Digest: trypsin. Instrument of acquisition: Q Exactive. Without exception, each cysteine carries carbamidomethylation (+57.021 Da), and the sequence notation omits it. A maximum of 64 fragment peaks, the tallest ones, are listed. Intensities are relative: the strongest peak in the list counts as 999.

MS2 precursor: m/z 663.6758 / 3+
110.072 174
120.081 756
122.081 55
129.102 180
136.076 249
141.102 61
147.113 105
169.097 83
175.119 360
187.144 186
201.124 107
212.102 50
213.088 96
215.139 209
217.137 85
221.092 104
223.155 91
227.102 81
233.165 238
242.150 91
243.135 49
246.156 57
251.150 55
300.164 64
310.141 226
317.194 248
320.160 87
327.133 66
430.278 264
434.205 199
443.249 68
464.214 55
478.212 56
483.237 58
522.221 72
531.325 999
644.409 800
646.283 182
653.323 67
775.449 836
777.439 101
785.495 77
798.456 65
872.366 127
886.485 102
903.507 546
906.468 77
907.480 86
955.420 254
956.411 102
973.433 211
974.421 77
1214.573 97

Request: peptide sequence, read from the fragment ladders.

The precursor, m/z 663.6758 with charge state 3+, has neutral mass 1988.006 Da.

y-ion ladder, read starting at the C-terminus, from H2O plus a proton (19.018):
y1 175.119: +156.101 = R
y2 246.156: +71.037 = A
y3 317.194: +71.038 = A
y4 430.278: +113.084 = L/I
y5 531.325: +101.047 = T
y6 644.409: +113.084 = L/I
y7 775.449: +131.040 = M
y8 903.507: +128.058 = Q
What is left from the last y ion to MH+: 1085.51 = a gap, not read here

The b ladder begins at 1.007 (a proton) and is read from the N-terminus:
b2 221.092: +220.085 = a gap that fits G + Y (order open)
b3 320.160: +99.068 = V
b4 434.205: +114.045 = N
b6 646.283: +212.078 = a gap that fits D + P (order open)
b? 973.433: +327.150 = a gap, not read here
b? 1214.573: +241.140 = a gap that fits L/I + Q (order open)

Joining the ladders at b 973.433 and y 903.507: 113.08 = L/I

Combined: <220.085>VN<212.078><327.150>LQMLTLAAR. These steps give only the mass of each gap. Any L could be I.

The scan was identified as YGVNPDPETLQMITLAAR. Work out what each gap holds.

YG accounts for the 220.085 gap (calc. 220.085).
PD accounts for the 212.078 gap (calc. 212.080).
PET accounts for the 327.150 gap (calc. 327.143).
Calculated mass 1988.004 Da; observed 1988.006 Da.

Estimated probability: 99%
Fragment ions:
  136.076 immonium Y
  175.119 y1
  187.144 int(TL-28)
  212.102 int(NP)
  213.088 int(PD)
  215.139 int(TL)
  221.092 b2
  227.102 int(PE)
  242.150 int(LQ)
  246.156 y2
  300.164 y3-17
  310.141 int(PDP)
  317.194 y3
  320.160 b3
  327.133 int(NPD)
  430.278 y4
  434.205 b4
  443.249 y8-18^2+
  531.325 y5
  644.409 y6
  646.283 b6
  775.449 y7
  886.485 y8-17
  903.507 y8
  955.420 b9-18
  973.433 b9
  1214.573 b11